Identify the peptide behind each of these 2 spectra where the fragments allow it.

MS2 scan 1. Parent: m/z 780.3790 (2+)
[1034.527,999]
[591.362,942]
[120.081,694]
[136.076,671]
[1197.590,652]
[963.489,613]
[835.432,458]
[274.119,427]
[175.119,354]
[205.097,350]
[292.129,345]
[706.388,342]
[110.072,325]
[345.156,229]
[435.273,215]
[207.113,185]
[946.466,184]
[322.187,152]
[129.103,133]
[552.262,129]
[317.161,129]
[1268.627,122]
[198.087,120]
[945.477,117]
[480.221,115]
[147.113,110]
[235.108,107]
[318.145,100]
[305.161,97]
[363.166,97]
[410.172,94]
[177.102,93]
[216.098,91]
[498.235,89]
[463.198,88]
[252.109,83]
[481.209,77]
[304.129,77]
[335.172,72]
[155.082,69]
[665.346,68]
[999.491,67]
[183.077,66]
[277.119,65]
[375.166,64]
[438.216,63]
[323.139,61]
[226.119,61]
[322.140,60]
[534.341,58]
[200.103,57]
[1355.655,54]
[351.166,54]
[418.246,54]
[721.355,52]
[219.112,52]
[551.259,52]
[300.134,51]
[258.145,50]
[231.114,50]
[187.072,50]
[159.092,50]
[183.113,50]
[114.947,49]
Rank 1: no confident match

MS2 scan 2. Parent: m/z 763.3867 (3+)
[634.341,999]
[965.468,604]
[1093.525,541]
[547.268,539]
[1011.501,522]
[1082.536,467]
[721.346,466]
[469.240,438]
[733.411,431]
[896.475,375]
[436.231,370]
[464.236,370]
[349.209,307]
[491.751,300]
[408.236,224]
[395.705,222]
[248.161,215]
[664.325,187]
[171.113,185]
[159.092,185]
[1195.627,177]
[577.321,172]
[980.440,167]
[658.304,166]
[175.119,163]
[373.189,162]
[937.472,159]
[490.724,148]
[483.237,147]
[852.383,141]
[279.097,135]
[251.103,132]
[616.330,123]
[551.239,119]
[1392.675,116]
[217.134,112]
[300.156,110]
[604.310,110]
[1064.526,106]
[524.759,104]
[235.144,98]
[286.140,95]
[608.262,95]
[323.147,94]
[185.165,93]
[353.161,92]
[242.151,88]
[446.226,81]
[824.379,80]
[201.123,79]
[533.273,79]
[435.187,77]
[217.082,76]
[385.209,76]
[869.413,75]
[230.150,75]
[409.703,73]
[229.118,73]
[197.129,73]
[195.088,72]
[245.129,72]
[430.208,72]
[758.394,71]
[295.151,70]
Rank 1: no reliable match

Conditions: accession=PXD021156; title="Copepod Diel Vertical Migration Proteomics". Organism: Pleuromamma xiphias. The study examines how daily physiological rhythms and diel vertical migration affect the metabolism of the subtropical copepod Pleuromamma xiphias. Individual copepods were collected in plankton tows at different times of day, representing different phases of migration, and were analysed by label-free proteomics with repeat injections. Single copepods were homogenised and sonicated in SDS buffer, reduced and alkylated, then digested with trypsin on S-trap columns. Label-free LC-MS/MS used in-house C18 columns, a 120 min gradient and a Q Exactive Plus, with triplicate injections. The digesting enzyme was trypsin. The fragments were produced by HCD.